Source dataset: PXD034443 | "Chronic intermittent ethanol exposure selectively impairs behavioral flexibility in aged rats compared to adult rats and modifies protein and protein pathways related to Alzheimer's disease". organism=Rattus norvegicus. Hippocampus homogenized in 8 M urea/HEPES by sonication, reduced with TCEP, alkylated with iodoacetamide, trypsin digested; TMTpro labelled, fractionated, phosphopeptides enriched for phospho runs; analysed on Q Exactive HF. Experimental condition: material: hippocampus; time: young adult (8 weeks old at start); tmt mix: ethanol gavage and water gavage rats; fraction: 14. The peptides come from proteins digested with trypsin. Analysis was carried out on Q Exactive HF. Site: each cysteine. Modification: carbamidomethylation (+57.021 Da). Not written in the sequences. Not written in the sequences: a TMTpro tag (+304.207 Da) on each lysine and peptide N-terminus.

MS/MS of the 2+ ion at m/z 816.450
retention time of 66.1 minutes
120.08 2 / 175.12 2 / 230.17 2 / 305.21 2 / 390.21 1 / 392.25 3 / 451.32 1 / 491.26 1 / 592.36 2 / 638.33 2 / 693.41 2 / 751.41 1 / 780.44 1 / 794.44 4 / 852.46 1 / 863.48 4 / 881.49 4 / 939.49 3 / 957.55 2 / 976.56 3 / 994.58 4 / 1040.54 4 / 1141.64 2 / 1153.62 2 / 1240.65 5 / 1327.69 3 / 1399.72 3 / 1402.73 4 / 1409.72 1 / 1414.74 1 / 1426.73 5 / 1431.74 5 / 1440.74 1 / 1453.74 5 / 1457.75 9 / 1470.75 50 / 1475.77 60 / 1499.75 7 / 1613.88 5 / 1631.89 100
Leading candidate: SSLTSTIFTTGGR [0.99]
Monoisotopic mass: 1630.8851 Da
Matched intensity: 47%
Order not shown by the fragments: T10-G12
Matched peaks:
m/z 120.08: immonium F
m/z 175.12: y1
m/z 305.21: cleaved tag
m/z 390.21: y4
m/z 392.25: b1
m/z 491.26: y5
m/z 592.36: b3
m/z 638.33: y6
m/z 693.41: b4
m/z 751.41: y7
m/z 780.44: b5
m/z 852.46: y8
m/z 863.48: b6-H2O
m/z 881.49: b6
m/z 939.49: y9
m/z 976.56: b7-H2O
m/z 994.58: b7
m/z 1040.54: y10
m/z 1141.64: b8
m/z 1153.62: y11
m/z 1240.65: y12
m/z 1631.89: prec